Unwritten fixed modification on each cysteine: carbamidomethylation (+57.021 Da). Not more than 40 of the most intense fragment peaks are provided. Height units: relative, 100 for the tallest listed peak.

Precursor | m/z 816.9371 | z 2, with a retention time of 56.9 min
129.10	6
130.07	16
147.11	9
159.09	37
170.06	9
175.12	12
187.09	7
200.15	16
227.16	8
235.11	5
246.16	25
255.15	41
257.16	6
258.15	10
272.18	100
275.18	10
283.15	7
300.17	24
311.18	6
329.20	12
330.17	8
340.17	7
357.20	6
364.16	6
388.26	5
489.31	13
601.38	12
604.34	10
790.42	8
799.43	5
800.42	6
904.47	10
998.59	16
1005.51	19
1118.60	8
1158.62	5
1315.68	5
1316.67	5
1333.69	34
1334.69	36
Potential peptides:
1. WLGGTLTNWDTIQK (confidence 99%)
Theoretical neutral mass: 1631.8308 Da
Bond coverage: 11 of 13
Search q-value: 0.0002
Annotation: 129.10 (y1-H2O), 147.11 (y1), 159.09 (immonium W), 257.16 (y2-H2O), 258.15 (y2-NH3), 272.18 (a2), 275.18 (y2), 300.17 (b2), 330.17 (internal DTI), 357.20 (b3), 388.26 (y3), 489.31 (y4), 604.34 (y5), 790.42 (y6), 904.47 (y7), 1005.51 (y8), 1118.60 (y9), 1315.68 (y12-H2O), 1316.67 (y12-NH3), 1333.69 (y12), 1334.69 (y12 M+1)

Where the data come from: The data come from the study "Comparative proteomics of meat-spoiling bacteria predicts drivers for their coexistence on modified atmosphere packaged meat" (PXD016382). Experimental condition: material: bacterial cells; medium: meat simulation medium; time: exponential growth phase. The enzyme used for digestion was trypsin. MS instrument: Q Exactive HF-X | fragmentation: HCD.